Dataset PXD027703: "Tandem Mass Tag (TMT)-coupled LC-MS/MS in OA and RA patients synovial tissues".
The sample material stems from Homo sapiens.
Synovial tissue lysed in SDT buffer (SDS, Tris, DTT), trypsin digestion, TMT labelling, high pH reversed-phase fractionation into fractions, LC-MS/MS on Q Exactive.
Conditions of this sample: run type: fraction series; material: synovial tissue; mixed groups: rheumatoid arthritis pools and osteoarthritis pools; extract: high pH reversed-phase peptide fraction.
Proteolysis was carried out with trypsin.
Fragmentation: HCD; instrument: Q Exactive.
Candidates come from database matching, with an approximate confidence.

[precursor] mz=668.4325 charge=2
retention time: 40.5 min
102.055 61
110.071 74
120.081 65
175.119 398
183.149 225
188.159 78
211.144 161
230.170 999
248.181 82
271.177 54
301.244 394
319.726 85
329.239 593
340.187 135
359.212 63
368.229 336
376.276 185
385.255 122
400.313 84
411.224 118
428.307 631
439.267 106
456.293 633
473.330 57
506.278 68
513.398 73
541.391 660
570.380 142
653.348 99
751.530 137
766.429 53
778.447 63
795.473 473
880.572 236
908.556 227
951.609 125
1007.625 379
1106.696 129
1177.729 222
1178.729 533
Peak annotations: 102.055 [immonium E] | 175.119 [y1] | 183.149 [LP-28 internal] | 211.144 [LP internal] | 230.170 [cleaved tag] | 271.177 [y2-17] | 301.244 [a1] | 329.239 [b1] | 340.187 [PIE internal] | 368.229 [y3-17] | 385.255 [y3] | 400.313 [a2] | 411.224 [PIEA internal] | 428.307 [b2] | 439.267 [y4-17] | 456.293 [y4] | 513.398 [a3] | 541.391 [b3] | 751.530 [b5] | 778.447 [y7-17] | 795.473 [y7] | 880.572 [b6] | 908.556 [y8] | 951.609 [b7] | 1007.625 [y9]
Assignment: [TMT6plex]-VVLPIEAPIR
Probability correct: 0.99
Mods: a TMT 6/10/11-plex tag on the N-terminus; Molecular formula: C60[13C]4H111N14[15N]O15; Theoretical neutral mass: 1334.8489 Da; Precursor mass error: +1.2 ppm; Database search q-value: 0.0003; From protein: Cytochrome c oxidase subunit 2 (MT-CO2, P00403); Position in protein: 142-151; Species: Homo sapiens; Precursor neutral mass: 1334.850 Da; Stretches of unproven order: P4-I5, P8-I9